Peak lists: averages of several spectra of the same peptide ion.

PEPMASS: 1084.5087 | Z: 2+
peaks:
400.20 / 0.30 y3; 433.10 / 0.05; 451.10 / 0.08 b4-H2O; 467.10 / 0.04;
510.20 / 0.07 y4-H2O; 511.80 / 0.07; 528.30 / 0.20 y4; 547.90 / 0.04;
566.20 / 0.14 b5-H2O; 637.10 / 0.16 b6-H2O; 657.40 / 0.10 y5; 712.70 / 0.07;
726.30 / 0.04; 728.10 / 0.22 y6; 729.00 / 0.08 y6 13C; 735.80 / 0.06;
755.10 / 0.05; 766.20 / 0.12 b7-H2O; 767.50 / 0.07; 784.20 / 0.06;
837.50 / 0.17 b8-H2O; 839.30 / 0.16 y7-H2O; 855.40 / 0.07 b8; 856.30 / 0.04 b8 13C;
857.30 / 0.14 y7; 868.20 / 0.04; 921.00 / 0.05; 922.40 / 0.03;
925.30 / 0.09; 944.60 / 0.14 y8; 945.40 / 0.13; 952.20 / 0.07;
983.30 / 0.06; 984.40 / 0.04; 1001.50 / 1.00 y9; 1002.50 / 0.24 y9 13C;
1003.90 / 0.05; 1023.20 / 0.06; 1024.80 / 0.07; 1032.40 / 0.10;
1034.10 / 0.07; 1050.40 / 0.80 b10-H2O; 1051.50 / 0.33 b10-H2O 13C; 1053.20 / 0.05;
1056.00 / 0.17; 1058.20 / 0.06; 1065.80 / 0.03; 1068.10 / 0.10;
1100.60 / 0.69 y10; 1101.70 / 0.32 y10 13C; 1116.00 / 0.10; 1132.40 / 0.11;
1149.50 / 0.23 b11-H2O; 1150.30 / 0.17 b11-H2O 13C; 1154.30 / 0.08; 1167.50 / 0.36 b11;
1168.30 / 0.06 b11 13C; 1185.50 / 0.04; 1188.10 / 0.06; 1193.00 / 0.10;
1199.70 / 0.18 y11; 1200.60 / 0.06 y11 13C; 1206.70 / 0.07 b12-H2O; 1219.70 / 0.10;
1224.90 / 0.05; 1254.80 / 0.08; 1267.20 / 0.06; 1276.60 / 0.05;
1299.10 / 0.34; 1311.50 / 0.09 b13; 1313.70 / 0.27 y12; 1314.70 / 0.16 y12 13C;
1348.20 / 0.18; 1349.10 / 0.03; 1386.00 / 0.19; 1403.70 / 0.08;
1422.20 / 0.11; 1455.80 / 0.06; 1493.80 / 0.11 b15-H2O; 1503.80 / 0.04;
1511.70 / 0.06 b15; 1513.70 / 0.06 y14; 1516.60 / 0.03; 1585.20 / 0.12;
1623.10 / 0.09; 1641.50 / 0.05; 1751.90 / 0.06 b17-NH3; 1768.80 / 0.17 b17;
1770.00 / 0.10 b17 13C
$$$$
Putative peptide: EPLEDAEANVVGSEAEQPQR - 99%
Mods: none
Monoisotopic mass: 2167.0029 Da
Order not fixed by the main ion series: E1-A6, E7-A8, P18-R20

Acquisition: The sample was sourced from Rattus norvegicus. Spectra were acquired by CID fragmentation. Fragment masses are of low resolution, good to about 0.5 m/z.